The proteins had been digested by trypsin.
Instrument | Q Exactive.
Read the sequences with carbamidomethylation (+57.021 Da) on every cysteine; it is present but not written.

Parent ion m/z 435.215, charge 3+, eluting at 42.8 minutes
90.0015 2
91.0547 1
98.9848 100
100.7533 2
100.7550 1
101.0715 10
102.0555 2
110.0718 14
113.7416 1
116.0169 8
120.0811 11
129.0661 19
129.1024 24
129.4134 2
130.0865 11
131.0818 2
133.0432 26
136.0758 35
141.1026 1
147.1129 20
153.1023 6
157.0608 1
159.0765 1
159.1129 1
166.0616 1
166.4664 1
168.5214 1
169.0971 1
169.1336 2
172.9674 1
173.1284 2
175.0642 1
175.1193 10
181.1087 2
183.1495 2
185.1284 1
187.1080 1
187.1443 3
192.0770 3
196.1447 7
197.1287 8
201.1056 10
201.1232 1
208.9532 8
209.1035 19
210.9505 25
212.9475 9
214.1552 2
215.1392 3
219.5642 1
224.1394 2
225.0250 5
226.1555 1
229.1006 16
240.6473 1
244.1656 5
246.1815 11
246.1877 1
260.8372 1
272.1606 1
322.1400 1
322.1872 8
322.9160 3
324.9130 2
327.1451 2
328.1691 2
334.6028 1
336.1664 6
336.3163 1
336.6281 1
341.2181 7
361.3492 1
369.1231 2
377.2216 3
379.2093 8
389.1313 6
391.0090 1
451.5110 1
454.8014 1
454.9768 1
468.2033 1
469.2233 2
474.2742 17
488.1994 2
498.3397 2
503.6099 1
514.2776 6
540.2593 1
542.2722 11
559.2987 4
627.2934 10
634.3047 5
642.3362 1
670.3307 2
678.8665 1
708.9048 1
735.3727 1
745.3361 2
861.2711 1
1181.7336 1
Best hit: AHLGYQCPMVK [0.99]
Molecular formula: C57H90N16O15S2
Monoisotopic mass: 1302.6213 Da
Explained intensity: 40%
Cleavages seen: 9 of 10
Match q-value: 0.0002
Measured neutral mass: 1302.623 Da
Fragment annotation: immonium Q = 101.07; immonium H = 110.07; y1-18 = 129.10; y1-17 = 130.09; immonium C(cam) = 133.04; immonium Y = 136.08; y1 = 147.11; a2 = 181.11; b2 = 209.10; y2 = 246.18; b3 = 322.19; PMV internal = 328.17; y3 = 377.22; b4 = 379.21; CPM internal = 389.13; y4 = 474.27; CPMV internal = 488.20; a5 = 514.28; b5 = 542.27; y5 = 634.30; a6 = 642.34; b6 = 670.33; y6-17 = 745.34